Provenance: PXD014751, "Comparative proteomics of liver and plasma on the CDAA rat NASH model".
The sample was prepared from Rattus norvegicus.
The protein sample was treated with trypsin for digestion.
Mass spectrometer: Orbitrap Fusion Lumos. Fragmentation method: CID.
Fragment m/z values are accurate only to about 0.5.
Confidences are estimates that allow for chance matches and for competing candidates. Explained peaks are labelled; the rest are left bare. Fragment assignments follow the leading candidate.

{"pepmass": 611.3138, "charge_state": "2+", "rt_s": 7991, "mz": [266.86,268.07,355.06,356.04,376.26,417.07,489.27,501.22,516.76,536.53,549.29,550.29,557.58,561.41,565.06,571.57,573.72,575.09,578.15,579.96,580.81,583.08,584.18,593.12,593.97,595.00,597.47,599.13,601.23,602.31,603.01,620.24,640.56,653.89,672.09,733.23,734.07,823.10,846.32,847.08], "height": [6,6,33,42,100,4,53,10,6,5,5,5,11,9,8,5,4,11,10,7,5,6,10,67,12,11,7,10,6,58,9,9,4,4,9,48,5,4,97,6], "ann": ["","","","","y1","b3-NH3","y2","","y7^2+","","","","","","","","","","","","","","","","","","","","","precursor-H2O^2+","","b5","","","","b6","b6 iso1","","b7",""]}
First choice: [+42.0106]-M[+15.9949]EDGELIK[+229.1629]
Match confidence: strong
Mods: acetylation on the N-terminus, oxidation on M1 and a TMT 6/10/11-plex tag on K8; Molecular formula: C49[13C]4H89N10[15N]O19S; Intensity explained: 52%; Backbone bonds with an ion: 4 of 7; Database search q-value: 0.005; Protein match: Translation initiation factor eIF2B subunit alpha (Eif2b1, Q64270); Neutral mass: 1220.613 Da